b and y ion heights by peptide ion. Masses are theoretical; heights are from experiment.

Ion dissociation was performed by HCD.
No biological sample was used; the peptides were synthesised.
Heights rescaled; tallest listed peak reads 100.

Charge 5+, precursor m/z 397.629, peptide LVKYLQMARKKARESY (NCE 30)
1. 684.3643|100 y11 2+
2. 548.6277|81 y13 3+
3. 591.3260|80 y14 3+
4. 620.3350|67 y10 2+
5. 740.9063|66 y12 2+
6. 182.0812|30 y1
7. 822.4379|30 y13 2+
8. 554.8147|29 y9 2+
9. 494.2733|24 y12 3+
10. 625.2940|11 y5
11. 413.8924|10 y10 3+
12. 456.5786|9 y11 3+
13. 504.3181|7 b4
14. 519.2961|6 y8 2+
15. 213.1598|4 b2
16. 753.3890|3 y6
17. 881.4839|3 y7
18. 269.1132|1 y2
19. 341.2547|1 b3
20. 441.2456|1 y7 2+

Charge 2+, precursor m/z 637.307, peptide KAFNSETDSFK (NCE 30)
1. 813.3625|100 y7
2. 461.2507|43 b4
3. 381.2133|39 y3
4. 147.1128|33 y1
5. 597.2878|29 y5
6. 726.3304|24 y6
7. 294.1812|17 y2
8. 496.2402|12 y4
9. 677.3253|9 b6
10. 893.4000|9 b8
11. 980.4319|8 b9
12. 548.2827|7 b5
13. 1127.5004|6 b10
14. 200.1394|4 b2
15. 778.3730|3 b7
16. 347.2078|2 b3
17. 490.7196|2 b9 2+

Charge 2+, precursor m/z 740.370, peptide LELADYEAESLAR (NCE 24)
1. 243.1339|100 b2
2. 1053.4847|75 y9
3. 1124.5219|73 y10
4. 1237.6060|51 y11
5. 938.4578|45 y8
6. 775.3945|43 y7
7. 646.3519|40 y6
8. 356.2180|36 b3
9. 619.3066|28 y11 2+
10. 446.2722|16 y4
11. 575.3148|15 y5
12. 542.2820|13 b5
13. 427.2551|12 b4
14. 246.1561|8 y2
15. 175.1190|6 y1
16. 705.3454|6 b6
17. 834.3880|6 b7
18. 359.2401|4 y3
19. 1366.6486|4 y12
20. 683.8279|3 y12 2+
21. 527.2460|2 y9 2+
22. 905.4251|2 b8
23. 1034.4677|2 b9

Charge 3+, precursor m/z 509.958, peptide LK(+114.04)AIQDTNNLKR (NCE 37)
1. 860.4584|100 y7
2. 175.1190|88 y1
3. 644.3839|78 y5
4. 988.5170|75 y8
5. 745.4315|73 y6
6. 427.2664|59 b3
7. 530.3409|59 y4
8. 303.2139|37 y2
9. 373.2194|30 y6 2+
10. 416.2980|27 y3
11. 586.8228|26 y10 2+
12. 540.3504|23 b4
13. 494.7621|22 y8 2+
14. 356.2292|20 b2
15. 1101.6011|18 y9
16. 1172.6382|13 y10

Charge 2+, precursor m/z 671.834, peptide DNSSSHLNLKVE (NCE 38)
1. 230.0771|100 b2
2. 855.3591|94 b8
3. 247.1288|75 y2
4. 148.0604|74 y1
5. 628.2321|66 b6
6. 741.3162|58 b7
7. 968.4432|44 b9
8. 375.2238|36 y3
9. 317.1092|19 b3
10. 598.3069|9 b11 2+
11. 371.1617|8 b7 2+
12. 602.3508|8 y5
13. 715.4349|7 y6
14. 852.4938|7 y7
15. 1096.5382|6 b10
16. 488.3079|5 y4
17. 939.5258|4 y8
18. 1026.5579|3 y9
19. 1113.5898|3 y10
20. 404.1412|2 b4

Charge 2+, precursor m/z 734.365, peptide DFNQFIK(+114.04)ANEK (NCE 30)
1. 963.5258|100 y7
2. 703.3734|97 y5
3. 816.4574|87 y6
4. 461.2354|71 y4
5. 263.1026|41 b2
6. 390.1983|33 y3
7. 505.2041|30 b4
8. 652.2725|26 b5
9. 377.1456|25 b3
10. 1091.5844|25 y8
11. 1205.6273|20 y9
12. 147.1128|15 y1
13. 603.3173|14 y9 2+
14. 276.1554|11 y2
15. 765.3566|6 b6
16. 546.2958|5 y8 2+
17. 676.8515|4 y10 2+
18. 482.2665|3 y7 2+
19. 1007.4945|3 b7
20. 661.3122|2 b10 2+
21. 1078.5316|2 b8

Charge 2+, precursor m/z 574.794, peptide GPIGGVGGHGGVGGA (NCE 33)
1. 881.4224|100 y12
2. 155.0815|93 b2
3. 668.3110|37 y9
4. 824.4009|26 y11
5. 994.5065|18 y13
6. 268.1656|17 b3
7. 325.1870|14 b4
8. 204.0979|10 y3
9. 546.2833|8 y14 2+
10. 554.2681|8 y7
11. 767.3795|7 y10
12. 945.4901|7 b12
13. 481.2769|6 b6
14. 611.2896|6 y8
15. 147.0764|5 y2
16. 423.7145|5 b11 2+

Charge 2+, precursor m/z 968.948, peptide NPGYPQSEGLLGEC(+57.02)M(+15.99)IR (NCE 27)
1. 1505.7086|100 y13
2. 753.3580|80 y13 2+
3. 269.1244|66 b3
4. 212.1030|56 b2
5. 432.1878|55 b4
6. 911.9268|55 y16 2+
7. 781.3331|33 y6
8. 1064.5227|22 y9
9. 894.4172|19 y7
10. 834.8896|16 y14 2+
11. 1280.5973|16 y11
12. 595.2690|9 y4
13. 744.3311|8 b7
14. 1193.5653|8 y10
15. 175.1190|6 y1
16. 724.3116|5 y5
17. 863.4004|5 y15 2+
18. 657.2991|4 b6
19. 873.3737|4 b8
20. 1007.5012|4 y8
21. 1043.4792|4 b10
22. 1156.5634|4 b11
23. 1408.6559|4 y12
24. 1668.7720|3 y14
25. 288.2030|2 y2
26. 435.2384|2 y3
27. 529.2405|2 b5

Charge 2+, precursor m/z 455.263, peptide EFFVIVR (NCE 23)
1. 387.2714|100 y3
2. 486.3398|47 y4
3. 633.4083|46 y5
4. 274.1874|38 y2
5. 277.1183|19 b2
6. 317.2078|19 y5 2+
7. 175.1190|12 y1
8. 424.1867|5 b3
9. 243.6736|2 y4 2+
10. 390.7420|2 y6 2+
11. 523.2551|1 b4
12. 780.4767|1 y6

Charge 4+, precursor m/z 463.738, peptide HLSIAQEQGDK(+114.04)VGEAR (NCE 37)
1. 432.2201|100 y4
2. 246.1561|46 y2
3. 531.2885|44 y5
4. 251.1503|43 b2
5. 522.3035|28 b5
6. 175.1190|24 y1
7. 451.2664|23 b4
8. 338.1823|21 b3
9. 945.4749|14 y8
10. 773.4265|11 y6
11. 375.1987|8 y3
12. 650.3621|8 b6
13. 779.4046|6 b7
14. 888.4534|6 y7
15. 261.6554|5 b5 2+

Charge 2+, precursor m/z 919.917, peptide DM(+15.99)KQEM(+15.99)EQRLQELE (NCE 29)
1. 788.8854|100 y12 2+
2. 789.8480|89 b12 2+
3. 862.4031|80 y13 2+
4. 846.3900|72 b13 2+
5. 263.0696|59 b2
6. 725.3267|52 b11 2+
7. 787.4308|42 y6
8. 915.4894|38 y7
9. 519.2231|33 b4
10. 1320.6100|33 y10
11. 1044.5320|31 y8
12. 261.1445|25 y2
13. 391.1646|24 b3
14. 1191.5674|23 y9
15. 648.2657|20 b5
16. 148.0604|18 y1
17. 518.2457|18 y4
18. 1321.5875|17 b10
19. 1448.6686|9 y11
20. 924.3438|8 b7
21. 390.1871|7 y3
22. 604.7554|7 b9 2+
23. 724.8380|7 y11 2+
24. 1449.6461|7 b11
25. 631.3297|6 y5
26. 1208.5034|6 b9
27. 795.3011|5 b6
28. 1052.4023|4 b8

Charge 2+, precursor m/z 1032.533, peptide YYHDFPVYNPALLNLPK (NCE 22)
1. 726.2882|100 b5
2. 1338.7780|77 y12
3. 869.4698|63 y15 2+
4. 579.2198|35 b4
5. 244.1656|27 y2
6. 464.1928|25 b3
7. 865.5505|17 y8
8. 1485.8464|16 y13
9. 1199.5156|12 b9
10. 979.5935|11 y9
11. 1600.8734|11 y14
12. 471.2926|9 y4
13. 922.4094|9 b7
14. 1085.4727|9 b8
15. 1142.6569|9 y10
16. 584.3766|8 y5
17. 910.9540|7 b15 2+
18. 1820.9006|7 b15
19. 357.2496|5 y3
20. 951.0015|5 y16 2+
21. 854.4119|4 b14 2+
22. 1480.6896|4 b12
23. 697.4607|3 y6
24. 740.8484|3 b12 2+
25. 823.3409|3 b6
26. 1241.7252|3 y11
27. 1593.7737|3 b13
28. 684.3064|2 b11 2+
29. 1367.6055|2 b11
30. 1707.8165|2 b14
31. 797.3904|1 b13 2+